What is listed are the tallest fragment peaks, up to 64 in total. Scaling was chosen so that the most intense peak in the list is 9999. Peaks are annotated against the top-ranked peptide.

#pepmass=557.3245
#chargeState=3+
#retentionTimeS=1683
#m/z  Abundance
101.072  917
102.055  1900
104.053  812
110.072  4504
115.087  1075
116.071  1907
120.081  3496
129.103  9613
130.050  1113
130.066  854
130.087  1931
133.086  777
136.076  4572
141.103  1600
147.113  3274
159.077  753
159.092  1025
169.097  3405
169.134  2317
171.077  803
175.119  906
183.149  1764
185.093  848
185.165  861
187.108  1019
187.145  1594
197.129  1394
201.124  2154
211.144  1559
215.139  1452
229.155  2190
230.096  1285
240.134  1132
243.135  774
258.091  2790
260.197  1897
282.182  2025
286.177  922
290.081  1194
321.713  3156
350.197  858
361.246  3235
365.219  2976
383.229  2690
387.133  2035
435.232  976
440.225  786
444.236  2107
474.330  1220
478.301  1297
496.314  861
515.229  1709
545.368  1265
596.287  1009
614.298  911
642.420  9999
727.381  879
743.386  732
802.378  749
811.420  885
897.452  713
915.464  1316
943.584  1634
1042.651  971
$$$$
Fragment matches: 102.055 is E immonium, 129.103 is y1-H2O+, 130.087 is y1-NH3+, 147.113 is y1+, 183.149 is a2+, 211.144 is b2+, 229.155 is y4-NH3++, 260.197 is y2+, 282.182 is int(LPA), 286.177 is int(AIT), 321.713 is y6++, 361.246 is y3+, 383.229 is int(TLPA), 387.133 is int(PC[+57.0215]E), 474.330 is y4+, 496.314 is int(PAITL), 515.229 is int(PC[+57.0215]EK), 545.368 is y5+, 614.298 is int(PC[+57.0215]EKV), 642.420 is y6+, 727.381 is b6+, 897.452 is b8-H2O+, 915.464 is b8+, 943.584 is y9+, 1042.651 is y10+
Candidate: IPC[+57.0215]EKVSTLPAITLK, probability 99%
Mods: carbamidomethylation on C3
Chemical formula: C75H132N18O22S
Theoretical neutral mass: 1668.9484 Da
Taxon: Homo sapiens
Neutral mass: 1668.952 Da
Order taken from the database: I1-P2, C3-K5, S7-T8

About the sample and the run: The sample is from Homo sapiens. The study asks why the celiac disease associated HLA-DQ variants DQ2.5, DQ2.2 and DQ7.5 carry different disease risks by comparing the self-peptides they present. HLA-DQ molecules were affinity purified from nine EBV-transformed B-lymphoblastoid cell lines, three per DQ type, and the bound peptides were eluted. Each cell line had two biological experiments, each run in triplicate by LC-MS/MS, for label-free relative quantification and binding motif analysis. Sample conditions: strain: EBV-transformed B-lymphoblastoid cell line; material: cells; medium: RPMI with 10% fetal calf serum; extract: HLA-DQ bound peptides, anti-DQ affinity purification and acid elution; method: nano-LC C18, Q Exactive data-dependent acquisition, positive mode. Peptides were fragmented with HCD.